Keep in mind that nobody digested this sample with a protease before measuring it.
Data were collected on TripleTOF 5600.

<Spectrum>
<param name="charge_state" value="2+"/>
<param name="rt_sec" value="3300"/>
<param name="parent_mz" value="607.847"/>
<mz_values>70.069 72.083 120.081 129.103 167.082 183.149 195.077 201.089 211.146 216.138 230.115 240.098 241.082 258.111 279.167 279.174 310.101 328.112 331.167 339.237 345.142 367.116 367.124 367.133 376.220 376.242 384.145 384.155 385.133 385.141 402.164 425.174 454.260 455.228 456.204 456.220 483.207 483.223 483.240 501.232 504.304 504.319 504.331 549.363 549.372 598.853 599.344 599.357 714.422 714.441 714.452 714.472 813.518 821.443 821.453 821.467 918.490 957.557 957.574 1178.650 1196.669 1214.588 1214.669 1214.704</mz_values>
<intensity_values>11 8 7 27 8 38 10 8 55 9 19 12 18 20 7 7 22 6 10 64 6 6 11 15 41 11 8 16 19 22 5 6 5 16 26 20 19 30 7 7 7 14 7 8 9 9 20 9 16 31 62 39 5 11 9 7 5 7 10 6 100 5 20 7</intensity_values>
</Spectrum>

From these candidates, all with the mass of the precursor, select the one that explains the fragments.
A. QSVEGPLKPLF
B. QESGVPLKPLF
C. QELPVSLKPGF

It is B, QESGVPLKPLF.

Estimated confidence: confident, 99%
Interpreted peaks:
279.167: y2
376.220: y3
504.319: y4
714.452: y6
813.518: y7
957.574: y9
258.111: b2
345.142: b3
402.164: b4
501.232: b5
240.098: b2-H2O
241.082: b2-NH3
328.112: b3-NH3
384.155: b4-H2O
385.133: b4-NH3
483.223: b5-H2O
821.453: b8-H2O
918.490: b9-H2O
230.115: a2
598.853: precursor-H2O++
599.344: precursor-NH3++
1214.669: precursor
339.237: int(PLK)
549.372: int(PLKPL)
72.083: immonium V
120.081: immonium F
599.357: precursor-H2O++ isotope